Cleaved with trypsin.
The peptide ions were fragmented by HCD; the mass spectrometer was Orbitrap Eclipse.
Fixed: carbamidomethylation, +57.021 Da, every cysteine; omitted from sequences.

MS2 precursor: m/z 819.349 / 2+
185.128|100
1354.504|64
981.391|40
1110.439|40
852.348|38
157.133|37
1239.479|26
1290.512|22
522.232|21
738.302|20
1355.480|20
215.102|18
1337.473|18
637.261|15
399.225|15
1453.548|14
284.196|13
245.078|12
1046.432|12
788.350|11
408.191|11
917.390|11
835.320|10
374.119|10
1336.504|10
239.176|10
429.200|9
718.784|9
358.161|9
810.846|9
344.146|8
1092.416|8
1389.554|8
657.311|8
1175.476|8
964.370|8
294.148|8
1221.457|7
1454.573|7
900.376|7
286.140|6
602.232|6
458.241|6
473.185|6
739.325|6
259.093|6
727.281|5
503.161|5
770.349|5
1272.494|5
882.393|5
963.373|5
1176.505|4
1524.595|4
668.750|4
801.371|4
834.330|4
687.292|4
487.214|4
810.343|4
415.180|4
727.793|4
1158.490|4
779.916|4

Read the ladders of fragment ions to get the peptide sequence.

Precursor neutral mass is 1636.683 Da (m/z 819.349, charge state 2+).

y series, C-terminal residue first, counted from water plus a proton (19.018):
y2 294.148: +275.130 = a gap (could be F + Q, or K + M(+15.99), in either order)
y3 408.191: +114.043 = N
y4 522.232: +114.041 = N
y5 637.261: +115.029 = D
y6 738.302: +101.041 = T
y7 852.348: +114.046 = N
y8 981.391: +129.043 = E
y9 1110.439: +129.048 = E
y10 1239.479: +129.040 = E
y11 1354.504: +115.025 = D
y13 1524.595: +170.091 = a gap (could be A + V, or G + L/I, in either order)
MH+ minus the last y ion: 113.10 = L/I

From the N-terminus, the b series, with one proton (1.007) as its origin:
b2 185.128: +184.121 = a gap (could be A + L/I, in either order)
b3 284.196: +99.068 = V
b4 399.225: +115.029 = D
b6 657.311: +258.086 = a gap consistent with E + E

Across the two ladders, b 185.128 to the complement of y 1524.595: 71.02 = A

From these steps alone: LAVDEEENTDNN(275.130 Da). Leu and Ile weigh the same, so both are written L.

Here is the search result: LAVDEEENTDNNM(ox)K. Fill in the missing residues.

Gap 275.130 -> M(ox)K (275.130)
Calculated mass 1636.689 Da; observed 1636.683 Da.

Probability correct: 99%
Peaks accounted for:
185.128,b(2)
1354.504,y(11)
981.391,y(8)
1110.439,y(9)
852.348,y(7)
157.133,a(2)
1239.479,y(10)
1290.512,y(11)-CH4SO
522.232,y(4)
738.302,y(6)
215.102,internal VD
1337.473,y(11)-NH3
637.261,y(5)
399.225,b(4)
284.196,b(3)
245.078,internal DE
1046.432,y(9)-CH4SO
788.350,y(7)-CH4SO
408.191,y(3)
917.390,y(8)-CH4SO
835.320,y(7)-NH3
374.119,internal DEE
1336.504,y(11)-H2O
718.784,y(12)-NH3^2+
810.846,p-NH3^2+
344.146,internal VDE
1092.416,y(9)-H2O
657.311,b(6)
1175.476,y(10)-CH4SO
964.370,y(8)-NH3
294.148,y(2)
1221.457,y(10)-H2O
286.140,internal AVD
473.185,internal VDEE
259.093,internal EE
727.281,y(12)^2+
503.161,internal DEEE
882.393,b(8)-H2O
963.373,y(8)-H2O
1524.595,y(13)
668.750,y(11)-H2O^2+
834.330,y(7)-H2O
810.343,p-H2O^2+
415.180,internal AVDE